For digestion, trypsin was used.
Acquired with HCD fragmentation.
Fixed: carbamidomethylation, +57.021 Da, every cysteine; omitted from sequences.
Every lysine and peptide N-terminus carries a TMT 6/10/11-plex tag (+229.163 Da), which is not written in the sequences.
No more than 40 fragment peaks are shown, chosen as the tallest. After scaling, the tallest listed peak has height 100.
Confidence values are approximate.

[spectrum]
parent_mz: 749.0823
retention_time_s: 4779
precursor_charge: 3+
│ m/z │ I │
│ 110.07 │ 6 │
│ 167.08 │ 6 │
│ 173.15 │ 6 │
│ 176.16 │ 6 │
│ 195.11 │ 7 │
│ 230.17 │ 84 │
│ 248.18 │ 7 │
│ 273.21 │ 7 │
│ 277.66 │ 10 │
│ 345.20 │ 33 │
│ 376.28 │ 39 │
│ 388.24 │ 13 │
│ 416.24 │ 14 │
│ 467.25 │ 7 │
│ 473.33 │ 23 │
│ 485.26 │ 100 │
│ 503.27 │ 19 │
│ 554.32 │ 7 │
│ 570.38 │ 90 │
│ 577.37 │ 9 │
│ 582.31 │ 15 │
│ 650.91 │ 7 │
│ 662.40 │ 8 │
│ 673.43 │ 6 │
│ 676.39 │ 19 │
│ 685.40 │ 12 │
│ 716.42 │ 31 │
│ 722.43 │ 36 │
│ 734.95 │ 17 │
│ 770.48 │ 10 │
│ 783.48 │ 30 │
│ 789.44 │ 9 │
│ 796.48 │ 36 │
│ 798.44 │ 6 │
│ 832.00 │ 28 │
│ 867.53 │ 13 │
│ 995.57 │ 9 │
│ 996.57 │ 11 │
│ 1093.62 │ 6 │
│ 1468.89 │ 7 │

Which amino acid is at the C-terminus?
Lysine (K)

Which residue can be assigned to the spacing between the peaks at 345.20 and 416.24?
gap=71.04; residue=alanine (A); residue mass=71.04

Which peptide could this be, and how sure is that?
DAS[Phospho]PPPAFKPEPPK (confident)

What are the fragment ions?
376.28: y1; 473.33: y2; 570.38: y3; 796.48: y5; 577.37: y6++; 650.91: y7++; 1468.89: y9; 734.95: y9++; 783.48: y10++; 832.00: y11++; 345.20: b1; 416.24: b2; 485.26: b3-H3PO4; 582.31: b4-H3PO4; 676.39: b9-H3PO4++; 789.44: b11-H3PO4++; 388.24: a2; 716.42: precursor-H3PO4+++; 195.11: internal-PP; 673.43: internal-PAFK; 770.48: internal-PPAFK; 867.53: internal-PPPAFK; 230.17: tag ion

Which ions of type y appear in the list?
y1, y2, y3, y5, y6, y7, y9, y10 and y11.

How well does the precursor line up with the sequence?
The calculated m/z equals 749.0794; accordingly, the error equals +3.9 ppm.

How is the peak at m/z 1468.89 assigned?
mz=1468.89; ion=y9; description=the last 9 residues (PAFKPEPPK), charge 1+

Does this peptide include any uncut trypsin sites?
Count: 0.